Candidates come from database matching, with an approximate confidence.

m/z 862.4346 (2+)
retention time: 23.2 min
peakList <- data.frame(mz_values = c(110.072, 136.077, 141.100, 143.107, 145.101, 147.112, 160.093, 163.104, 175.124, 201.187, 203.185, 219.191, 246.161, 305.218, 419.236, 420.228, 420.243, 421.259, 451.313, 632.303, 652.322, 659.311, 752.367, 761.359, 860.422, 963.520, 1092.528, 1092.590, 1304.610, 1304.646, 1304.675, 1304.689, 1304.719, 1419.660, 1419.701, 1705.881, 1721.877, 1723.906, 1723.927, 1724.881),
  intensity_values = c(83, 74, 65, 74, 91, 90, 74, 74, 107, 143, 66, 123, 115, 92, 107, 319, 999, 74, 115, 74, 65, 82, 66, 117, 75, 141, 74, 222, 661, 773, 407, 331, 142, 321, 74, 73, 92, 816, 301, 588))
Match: (itraq8)-DPDEVLVNYEAR
ID confidence: fairly high
Modifications: an iTRAQ 8-plex tag on the N-terminus
Mass error: -10.7 ppm
Order not shown by the fragments: P2-D3, L6-R12
Peak identities: [(136.08, "imm. Y"), (420.24, "b1"), (761.36, "b4"), (860.42, "b5"), (963.52, "y8"), (1092.59, "y9"), (1304.65, "y11")]

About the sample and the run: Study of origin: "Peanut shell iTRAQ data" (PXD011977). organism=Arachis hypogaea. Experimental condition: run type: fraction series; material: shell; extract: high-pH reversed-phase peptide fraction; itraq channels: mixed treatment conditions. Digestion of the proteins employed trypsin. Data acquired on TripleTOF 5600.